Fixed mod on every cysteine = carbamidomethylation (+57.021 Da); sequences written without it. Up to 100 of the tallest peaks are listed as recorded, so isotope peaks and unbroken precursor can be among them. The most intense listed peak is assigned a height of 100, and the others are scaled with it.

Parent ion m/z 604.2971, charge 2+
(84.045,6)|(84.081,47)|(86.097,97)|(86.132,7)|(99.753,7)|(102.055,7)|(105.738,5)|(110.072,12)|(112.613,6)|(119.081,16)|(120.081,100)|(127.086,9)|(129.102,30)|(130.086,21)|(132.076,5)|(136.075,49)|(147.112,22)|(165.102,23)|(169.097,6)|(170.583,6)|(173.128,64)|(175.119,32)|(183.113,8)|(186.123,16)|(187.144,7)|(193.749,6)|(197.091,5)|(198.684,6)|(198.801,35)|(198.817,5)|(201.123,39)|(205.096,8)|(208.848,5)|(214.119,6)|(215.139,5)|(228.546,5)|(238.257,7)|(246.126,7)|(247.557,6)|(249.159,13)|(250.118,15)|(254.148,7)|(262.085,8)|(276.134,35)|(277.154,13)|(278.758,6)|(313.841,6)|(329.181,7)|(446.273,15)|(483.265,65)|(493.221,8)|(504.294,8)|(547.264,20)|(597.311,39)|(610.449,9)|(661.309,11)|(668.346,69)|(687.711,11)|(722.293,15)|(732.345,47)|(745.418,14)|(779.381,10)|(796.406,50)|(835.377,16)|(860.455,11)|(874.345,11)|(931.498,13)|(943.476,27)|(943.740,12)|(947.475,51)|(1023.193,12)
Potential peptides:
  SLFQANPQM(ox)R: confident, 99%
PTMs: oxidation on M9
Elemental formula: C51H82N16O16S
Error: -1.6 ppm
Matched intensity: 48%
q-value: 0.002
Fragment assignments: 175.12 -> y1+ | 547.26 -> y4+ | 661.31 -> y5+ | 732.35 -> y6+ | 201.12 -> b2+ | 483.27 -> y4-CH4SO+ | 597.31 -> y5-CH4SO+ | 668.35 -> y6-CH4SO+ | 796.41 -> y7-CH4SO+ | 943.48 -> y8-CH4SO+ | 183.11 -> b2-H2O+ | 173.13 -> a2+ | 84.05 -> imm(Q-NH3) | 86.10 -> imm(L/I) | 120.08 -> imm(F)

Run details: The sample material stems from Schistosoma mansoni. The sample: material: esophageal fragment of adult worm; time: adult, 45 days after mouse infection. The digesting enzyme was trypsin. Instrument for these spectra: Q Exactive HF.